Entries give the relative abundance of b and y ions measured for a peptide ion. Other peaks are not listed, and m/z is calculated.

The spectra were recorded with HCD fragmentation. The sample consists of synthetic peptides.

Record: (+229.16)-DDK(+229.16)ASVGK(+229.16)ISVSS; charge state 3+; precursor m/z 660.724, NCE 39
106.0499	80	y1
193.0819	170	y2
345.1971	999	b1
409.2446	180	b3 2+
444.7632	240	b4 2+
460.2241	919	b2
488.2792	430	b5 2+
537.8134	210	b6 2+
566.3242	180	b7 2+
744.9531	200	b8 2+
760.9742	230	y11 2+
801.4951	120	b9 2+
817.4820	160	b3
818.4877	150	y12 2+
849.5243	80	y6
888.5191	90	b4
906.5458	220	y7
975.5511	110	b5
1005.6142	50	y8
1074.6195	60	b6
1092.6462	120	y9
1131.6410	70	b7

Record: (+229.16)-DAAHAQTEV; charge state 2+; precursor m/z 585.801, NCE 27
312.6688	40	b4 2+
348.1765	130	y3
412.2166	619	b6 2+
462.7405	350	b7 2+
476.2351	40	y4
487.2714	50	b3
527.2618	999	b8 2+
547.2722	30	y5
624.3303	180	b4
684.3311	20	y6
695.3674	150	b5
823.4260	80	b6
924.4736	20	b7

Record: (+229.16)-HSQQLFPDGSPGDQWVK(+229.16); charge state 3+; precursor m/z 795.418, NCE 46
184.1182	60	b1 2+
227.6342	30	b2 2+
291.6635	330	b3 2+
331.2154	30	y3 2+
355.6928	320	b4 2+
367.2291	709	b1
376.2757	999	y1
412.2348	20	b5 2+
454.2611	450	b2
475.3441	679	y2
582.3197	819	b3
661.4235	240	y3
710.3783	889	b4
789.4821	90	y4
823.4623	230	b5
904.5090	30	y5
961.5305	70	y6
970.5308	60	b6
1058.5833	60	y7

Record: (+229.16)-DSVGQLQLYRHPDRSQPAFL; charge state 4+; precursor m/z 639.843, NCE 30
132.1019	270	y1
279.1703	257	y2
345.1971	54	b1
432.2292	81	b2
447.2602	40	y4
515.7695	13	y9 2+
531.2976	162	b3
588.3190	108	b4
614.3321	13	y15 3+
632.3410	27	b14 3+
661.3517	40	b15 3+
662.3508	27	y6
695.3880	122	b10 2+
704.0379	338	b16 3+
716.3776	230	b5
736.3888	54	b17 3+
743.8811	54	y12 2+
760.0679	999	b18 3+
763.9175	95	b11 2+
800.4232	391	y13 2+
809.0906	432	b19 3+
818.4519	27	y7
829.4617	27	b6
864.4525	189	y14 2+
869.9573	54	b13 2+
920.9945	81	y15 2+
1030.5316	13	y9

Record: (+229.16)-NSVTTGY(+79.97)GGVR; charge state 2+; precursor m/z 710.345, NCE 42
175.1190	999	y1
274.1874	150	y2
331.2088	100	y3
344.2131	490	b1
388.2303	110	y4
431.2452	649	b2
530.3136	430	b3
631.2599	20	y5
631.3613	290	b4
688.2814	160	y6
732.4089	160	b5
890.3768	250	y8
989.4452	120	y9
1032.4601	80	b7
1076.4772	140	y10
1089.4816	70	b8
1146.5029	140	b9

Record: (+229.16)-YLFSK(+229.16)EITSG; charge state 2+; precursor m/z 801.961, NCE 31
264.1190	21	y3
393.2336	425	b1
506.3176	340	b2
549.3416	170	b5 2+
613.8629	999	b6 2+
653.3860	234	b3
670.4049	957	b7 2+
720.9288	850	b8 2+
740.4180	85	b4
764.4448	361	b9 2+
863.5035	106	y6
950.5356	255	y7
1097.6040	468	y8
1210.6881	404	y9
1226.7185	64	b6

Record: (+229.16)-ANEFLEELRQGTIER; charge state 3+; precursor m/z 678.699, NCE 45
175.1190	959	y1
301.2073	210	b1
304.1616	100	y2
415.2502	320	b2
417.2456	70	y3
430.2408	20	y7 2+
486.7829	190	y8 2+
518.2933	50	y4
544.2928	999	b3
551.3042	60	y9 2+
575.3148	220	y5
615.8255	20	y10 2+
666.3615	50	b9 2+
672.3675	20	y11 2+
691.3613	619	b4
703.3734	250	y6
730.3907	20	b10 2+
745.9017	60	y12 2+
758.9015	30	b11 2+
804.4453	260	b5
809.4254	50	b12 2+
810.4230	20	y13 2+
867.4445	30	y14 2+
930.4886	40	b14 2+
933.4879	210	b6
1062.5305	140	b7
1175.6146	40	b8

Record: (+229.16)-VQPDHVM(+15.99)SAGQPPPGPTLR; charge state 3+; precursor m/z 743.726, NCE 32
175.1190	40	y1
320.6925	60	y6 2+
329.2386	30	b1
369.2189	220	y7 2+
403.7216	500	b5 2+
417.7452	420	y8 2+
453.2558	230	b6 2+
457.2972	70	b2
486.3035	30	y4
526.7734	340	b7 2+
570.2895	160	b8 2+
605.8080	120	b9 2+
634.3188	230	b10 2+
640.3777	170	y6
669.3769	210	b4
698.3480	539	b11 2+
737.4304	240	y7
746.8745	30	b12 2+
780.9012	30	y15 2+
806.4358	170	b5
834.4832	999	y8
905.5042	90	b6
962.5418	40	y9
1019.5632	170	y10
1090.6003	50	y11
1177.6324	90	y12
1324.6678	40	y13
1395.6888	60	b11